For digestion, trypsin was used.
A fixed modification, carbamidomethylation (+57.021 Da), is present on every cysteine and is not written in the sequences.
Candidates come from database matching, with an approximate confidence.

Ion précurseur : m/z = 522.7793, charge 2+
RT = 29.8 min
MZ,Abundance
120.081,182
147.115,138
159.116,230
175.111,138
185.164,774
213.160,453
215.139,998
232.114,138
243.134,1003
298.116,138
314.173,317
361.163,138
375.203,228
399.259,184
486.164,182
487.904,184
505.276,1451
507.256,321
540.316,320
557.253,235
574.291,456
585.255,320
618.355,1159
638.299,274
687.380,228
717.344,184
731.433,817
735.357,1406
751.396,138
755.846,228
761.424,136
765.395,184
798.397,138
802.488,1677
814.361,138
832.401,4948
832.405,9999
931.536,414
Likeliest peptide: IVPPMCVTK (prob. 99%)
Molecular formula: C46H81N11O12S2; Calculated mass: 1043.5508 Da; Precursor error: -6.4 ppm; Share of listed intensity explained: 45%; Backbone bonds with an ion: 5 of 8; Stretches of unproven order: I1-V2, C6-T8
Peak identities:
832.405	y7
735.357	y6
185.164	a2
213.160	b2
507.256	y4
585.255	internal-PPMCV
638.299	y5
717.344	y6-H2O
147.115	y1